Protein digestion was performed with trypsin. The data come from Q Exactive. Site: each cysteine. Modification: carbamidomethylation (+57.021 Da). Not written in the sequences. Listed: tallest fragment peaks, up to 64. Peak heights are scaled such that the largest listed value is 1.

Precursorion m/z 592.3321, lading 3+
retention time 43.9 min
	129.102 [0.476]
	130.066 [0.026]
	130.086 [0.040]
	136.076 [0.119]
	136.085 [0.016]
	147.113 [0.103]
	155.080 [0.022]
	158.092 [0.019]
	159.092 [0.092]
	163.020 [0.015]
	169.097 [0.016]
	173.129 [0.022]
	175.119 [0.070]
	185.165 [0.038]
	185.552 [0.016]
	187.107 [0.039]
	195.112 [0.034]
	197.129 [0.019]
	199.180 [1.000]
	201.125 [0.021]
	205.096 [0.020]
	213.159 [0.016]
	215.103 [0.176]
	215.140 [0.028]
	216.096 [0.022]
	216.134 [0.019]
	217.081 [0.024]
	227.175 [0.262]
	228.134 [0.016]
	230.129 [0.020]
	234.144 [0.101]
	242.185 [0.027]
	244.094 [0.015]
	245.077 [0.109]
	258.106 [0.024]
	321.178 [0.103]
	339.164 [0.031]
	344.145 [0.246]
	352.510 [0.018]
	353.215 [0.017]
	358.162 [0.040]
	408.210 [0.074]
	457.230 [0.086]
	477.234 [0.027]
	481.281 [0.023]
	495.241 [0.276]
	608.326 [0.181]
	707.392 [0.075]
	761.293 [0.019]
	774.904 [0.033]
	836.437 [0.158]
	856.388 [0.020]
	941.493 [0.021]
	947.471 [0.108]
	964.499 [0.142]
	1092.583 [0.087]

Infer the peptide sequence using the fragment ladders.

The precursor has m/z 592.3321 and charge 3+, which gives a neutral mass of 1773.974 Da.

y ladder (C-terminus first), start = water + proton (19.018):
y1 147.113: +128.095 = K
y2 234.144: +87.031 = S
y3 321.178: +87.034 = S
y4 408.210: +87.032 = S
y5 495.241: +87.031 = S
y6 608.326: +113.085 = L/I
y7 707.392: +99.066 = V
y8 836.437: +129.045 = E
y9 964.499: +128.062 = Q
y10 1092.583: +128.084 = K
Final y -> MH+: 682.40 = residues left unassigned

These singly charged ions give only part of the sequence: <gap 682.40>KQEVLSSSSK. L = Leu or Ile.

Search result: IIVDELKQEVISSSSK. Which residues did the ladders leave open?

682.40 = IIVDEL (calculated 682.390)
Whole peptide: calculated 1773.972 Da, measured 1773.974.

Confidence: 99%
Ion assignments: y1-18 = 129.102 | y1-17 = 130.086 | y1 = 147.113 | int. IS-28 = 173.129 | int. IV-28 = 185.165 | int. VD-28 = 187.107 | a2 = 199.180 | int. IS = 201.125 | int. IV = 213.159 | int. VD = 215.103 | y2-18 = 216.134 | int. DE-28 = 217.081 | b2 = 227.175 | y2 = 234.144 | int. LK = 242.185 | int. DE = 245.077 | int. QE = 258.106 | y3 = 321.178 | int. VDE = 344.145 | int. DEL = 358.162 | y4 = 408.210 | int. IVDE = 457.230 | y5-18 = 477.234 | y5 = 495.241 | y6 = 608.326 | y7 = 707.392 | y14^2+ = 774.904 | y8 = 836.437 | y9-17 = 947.471 | y9 = 964.499 | y10 = 1092.583